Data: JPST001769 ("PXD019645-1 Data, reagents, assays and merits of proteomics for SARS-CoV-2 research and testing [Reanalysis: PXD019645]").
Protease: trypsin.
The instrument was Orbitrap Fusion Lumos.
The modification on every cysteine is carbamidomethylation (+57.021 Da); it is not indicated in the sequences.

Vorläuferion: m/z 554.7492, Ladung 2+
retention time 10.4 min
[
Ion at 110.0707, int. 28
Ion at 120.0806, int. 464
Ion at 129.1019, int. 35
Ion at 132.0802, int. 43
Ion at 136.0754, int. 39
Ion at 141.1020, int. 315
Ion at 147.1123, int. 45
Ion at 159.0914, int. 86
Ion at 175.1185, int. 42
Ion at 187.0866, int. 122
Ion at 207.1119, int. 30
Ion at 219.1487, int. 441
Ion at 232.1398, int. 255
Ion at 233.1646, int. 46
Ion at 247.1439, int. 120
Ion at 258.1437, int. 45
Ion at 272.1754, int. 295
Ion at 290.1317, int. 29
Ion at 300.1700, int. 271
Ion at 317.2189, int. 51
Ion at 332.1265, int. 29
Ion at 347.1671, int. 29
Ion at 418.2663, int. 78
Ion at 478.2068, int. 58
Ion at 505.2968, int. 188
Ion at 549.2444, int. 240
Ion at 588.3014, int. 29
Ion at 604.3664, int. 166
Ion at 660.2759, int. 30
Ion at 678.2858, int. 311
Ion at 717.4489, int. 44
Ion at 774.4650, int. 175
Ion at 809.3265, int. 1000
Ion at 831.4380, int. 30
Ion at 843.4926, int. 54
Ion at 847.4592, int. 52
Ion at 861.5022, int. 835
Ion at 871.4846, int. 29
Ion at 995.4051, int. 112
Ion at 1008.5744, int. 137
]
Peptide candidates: {"LWMEAMDGR": "99%"}
Chemical formula: C47H73N13O14S2; Calculated monoisotopic mass: 1107.4841 Da; Precursor error: -0.3 ppm; Explained intensity: 43%
Assigned peaks:
ion	m/z
y(1)	175.1185
y(2)	232.1398
y(3)	347.1671
y(4)	478.2068
y(5)	549.2444
y(6)	678.2858
y(7)	809.3265
y(8)	995.4051
b(2)	300.1700
y(6)-H2O	660.2759
a(2)	272.1754
int MEA	332.1265
imm W	159.0914